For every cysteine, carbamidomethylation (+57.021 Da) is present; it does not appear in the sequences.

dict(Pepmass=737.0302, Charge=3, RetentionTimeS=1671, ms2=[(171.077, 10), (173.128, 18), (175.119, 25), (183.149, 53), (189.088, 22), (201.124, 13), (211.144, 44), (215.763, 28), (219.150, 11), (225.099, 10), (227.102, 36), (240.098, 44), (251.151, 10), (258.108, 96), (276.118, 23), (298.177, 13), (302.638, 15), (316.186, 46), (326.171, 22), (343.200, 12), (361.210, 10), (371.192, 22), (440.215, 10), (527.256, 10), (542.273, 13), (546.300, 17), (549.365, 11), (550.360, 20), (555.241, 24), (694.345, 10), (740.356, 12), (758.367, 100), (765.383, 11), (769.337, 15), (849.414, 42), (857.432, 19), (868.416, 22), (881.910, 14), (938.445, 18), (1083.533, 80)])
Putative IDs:
  LTHDGTSGVNAESSSIHSIPLS | weak, 60%
Measured neutral mass: 2208.069 Da
Assigned peaks: {"316.186": "y3+", "769.337": "b8+", "868.416": "b9+", "527.256": "b11++", "201.124": "y2-H2O+", "298.177": "y3-H2O+", "881.910": "b18-H2O++", "938.445": "b19-H2O++"}

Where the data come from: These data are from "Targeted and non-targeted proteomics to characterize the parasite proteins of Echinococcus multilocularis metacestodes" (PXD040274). Organism: Echinococcus multilocularis. Proteins were digested with trypsin. Fragmentation: HCD.